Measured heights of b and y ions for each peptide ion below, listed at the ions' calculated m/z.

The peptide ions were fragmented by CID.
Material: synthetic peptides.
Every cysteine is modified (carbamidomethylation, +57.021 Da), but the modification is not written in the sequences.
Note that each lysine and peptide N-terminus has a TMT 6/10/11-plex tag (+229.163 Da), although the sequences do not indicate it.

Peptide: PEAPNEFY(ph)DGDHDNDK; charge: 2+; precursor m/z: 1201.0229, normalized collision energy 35
376.276 [300] (y1)
456.266 [260] (b2)
491.303 [180] (y2)
527.303 [230] (b3)
572.757 [140] (y8 2+)
605.346 [380] (y3)
624.355 [90] (b4)
694.272 [60] (y9 2+)
720.373 [170] (y4)
738.398 [120] (b5)
767.806 [50] (y10 2+)
832.327 [310] (y11 2+)
841.340 [30] (b12 2+)
857.431 [919] (y5)
867.441 [110] (b6)
889.349 [210] (y12 2+)
898.854 [130] (b13 2+)
972.458 [190] (y6)
973.394 [130] (y14 2+)
1013.389 [220] (b15 2+)
1014.509 [300] (b7)
1029.480 [859] (y7)
1037.915 [100] (y15 2+)
1144.507 [999] (y8)
1257.539 [40] (b8)
1372.566 [819] (b9)
1387.536 [70] (y9)
1429.587 [20] (b10)
1534.605 [30] (y10)
1544.614 [599] (b11)
1663.647 [30] (y11)
1681.673 [90] (b12)
1777.690 [50] (y12)
1796.700 [150] (b13)
1874.743 [90] (y13)
1910.743 [60] (b14)
1945.780 [120] (y14)

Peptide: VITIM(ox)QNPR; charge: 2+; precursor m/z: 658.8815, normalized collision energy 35
329.239 [999] (b1)
442.323 [500] (b2)
875.440 [500] (y7)
988.524 [500] (y8)

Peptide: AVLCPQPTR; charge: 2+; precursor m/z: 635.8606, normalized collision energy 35
276.167 [20] (y2)
301.207 [450] (b1)
373.219 [180] (y3)
400.276 [539] (b2)
485.761 [50] (y8 2+)
501.278 [10] (y4)
513.360 [470] (b3)
598.331 [470] (y5)
673.390 [779] (b4)
758.361 [460] (y6)
770.443 [20] (b5)
871.445 [759] (y7)
898.502 [999] (b6)
970.514 [669] (y8)
1096.602 [190] (b8)

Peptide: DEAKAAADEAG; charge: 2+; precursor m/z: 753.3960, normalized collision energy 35
345.197 [240] (b1)
474.240 [40] (b2)
481.261 [10] (y8 2+)
487.290 [60] (b5 2+)
516.780 [20] (y9 2+)
522.808 [170] (b6 2+)
533.220 [10] (y6)
545.277 [40] (b3)
558.327 [120] (b7 2+)
581.301 [110] (y10 2+)
604.257 [20] (y7)
615.840 [999] (b8 2+)
680.361 [500] (b9 2+)
715.880 [500] (b10 2+)
902.535 [20] (b4)
961.515 [20] (y8)
973.572 [30] (b5)
1032.552 [50] (y9)
1044.609 [10] (b6)
1161.595 [220] (y10)

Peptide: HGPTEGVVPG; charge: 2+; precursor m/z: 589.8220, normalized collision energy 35
173.092 [60] (y2)
272.160 [30] (y3)
404.711 [50] (b6 2+)
454.245 [529] (b7 2+)
503.780 [999] (b8 2+)
552.306 [30] (b9 2+)
557.293 [10] (y6)
751.394 [10] (b5)
907.484 [90] (b7)
1006.552 [450] (b8)

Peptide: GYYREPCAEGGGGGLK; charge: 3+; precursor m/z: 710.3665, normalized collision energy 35
287.192 [20] (b1)
359.226 [50] (y6 2+)
376.276 [260] (y1)
385.213 [150] (b4 2+)
387.737 [10] (y7 2+)
450.255 [230] (b2)
487.777 [20] (y9 2+)
489.360 [90] (y2)
498.261 [40] (b6 2+)
546.381 [130] (y3)
567.792 [10] (y10 2+)
578.276 [90] (b7 2+)
603.403 [140] (y4)
613.318 [160] (b3)
616.319 [90] (y11 2+)
660.424 [160] (y5)
678.316 [999] (b9 2+)
717.446 [90] (y6)
735.338 [80] (b11 2+)
758.891 [30] (y13 2+)
763.848 [100] (b12 2+)
769.419 [30] (b4)
774.467 [569] (y7)
792.359 [80] (b13 2+)
820.870 [190] (b14 2+)
840.422 [110] (y14 2+)
877.412 [190] (b15 2+)
898.462 [60] (b5)
903.510 [120] (y8)
921.954 [90] (y15 2+)
974.547 [90] (y9)
1134.578 [10] (y10)
1226.583 [20] (b8)
1231.630 [160] (y11)
1355.625 [40] (b9)
1360.673 [20] (y12)
1753.817 [20] (b15)